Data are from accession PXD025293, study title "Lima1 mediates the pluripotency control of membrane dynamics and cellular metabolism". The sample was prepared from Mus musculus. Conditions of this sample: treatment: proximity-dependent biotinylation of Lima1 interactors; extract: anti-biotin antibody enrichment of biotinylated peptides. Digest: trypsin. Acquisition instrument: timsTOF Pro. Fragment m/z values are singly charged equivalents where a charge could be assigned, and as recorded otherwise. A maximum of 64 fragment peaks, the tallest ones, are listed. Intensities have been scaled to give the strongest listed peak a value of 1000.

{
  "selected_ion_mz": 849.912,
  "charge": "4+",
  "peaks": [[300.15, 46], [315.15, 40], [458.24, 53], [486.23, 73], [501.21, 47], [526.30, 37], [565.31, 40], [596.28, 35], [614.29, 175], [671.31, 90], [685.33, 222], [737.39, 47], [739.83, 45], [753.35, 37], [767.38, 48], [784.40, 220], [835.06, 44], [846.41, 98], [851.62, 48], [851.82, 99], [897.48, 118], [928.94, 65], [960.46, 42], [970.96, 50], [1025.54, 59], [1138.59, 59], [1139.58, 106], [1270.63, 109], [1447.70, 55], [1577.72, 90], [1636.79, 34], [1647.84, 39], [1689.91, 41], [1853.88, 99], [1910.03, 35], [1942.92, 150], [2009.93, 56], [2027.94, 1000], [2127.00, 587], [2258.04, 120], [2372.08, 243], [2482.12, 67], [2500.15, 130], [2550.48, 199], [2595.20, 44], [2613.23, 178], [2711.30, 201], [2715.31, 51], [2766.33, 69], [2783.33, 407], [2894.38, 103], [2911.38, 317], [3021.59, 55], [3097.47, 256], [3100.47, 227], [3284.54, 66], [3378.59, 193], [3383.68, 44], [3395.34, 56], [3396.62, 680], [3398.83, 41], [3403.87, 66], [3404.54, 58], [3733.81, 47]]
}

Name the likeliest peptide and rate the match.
{"LGEWQAVLQNMVSSYLVHHGYC(+57.02)STATAFAR": "99%"}

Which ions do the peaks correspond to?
[(300.15, "b(3)"), (315.15, "int(WQ)"), (458.24, "a(4)"), (486.23, "b(4)"), (501.21, "int(GEWQ)"), (565.31, "y(5)"), (596.28, "b(5)-H2O"), (614.29, "b(5)"), (685.33, "b(6)"), (737.39, "y(7)"), (739.83, "y(13)++"), (753.35, "y(20)+++"), (767.38, "b(7)-NH3"), (784.40, "b(7)"), (897.48, "b(8)"), (970.96, "y(17)++"), (1025.54, "b(9)"), (1139.58, "b(10)"), (1270.63, "b(11)"), (1577.72, "y(14)"), (1853.88, "y(16)"), (2009.93, "y(18)-H2O"), (2027.94, "y(18)"), (2127.00, "y(19)"), (2258.04, "y(20)"), (2372.08, "y(21)"), (2482.12, "y(22)-H2O"), (2500.15, "y(22)"), (2595.20, "y(23)-H2O"), (2613.23, "y(23)"), (2766.33, "y(25)-NH3"), (2783.33, "y(25)"), (2894.38, "y(26)-NH3"), (2911.38, "y(26)"), (3097.47, "y(27)"), (3396.62, "parent")]

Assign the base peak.
m/z 2027.94: y(18), the last 18 residues (SSYLVHHGYCSTATAFAR), charge 1+.

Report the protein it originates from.
Ran-binding protein 10 (Ranbp10, Q6VN19), residues 250 to 279.

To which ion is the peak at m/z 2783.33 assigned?
The peak at m/z 2783.33 is assigned to y(25), which represents the last 25 residues (AVLQNMVSSYLVHHGYCSTATAFAR), charge 1+.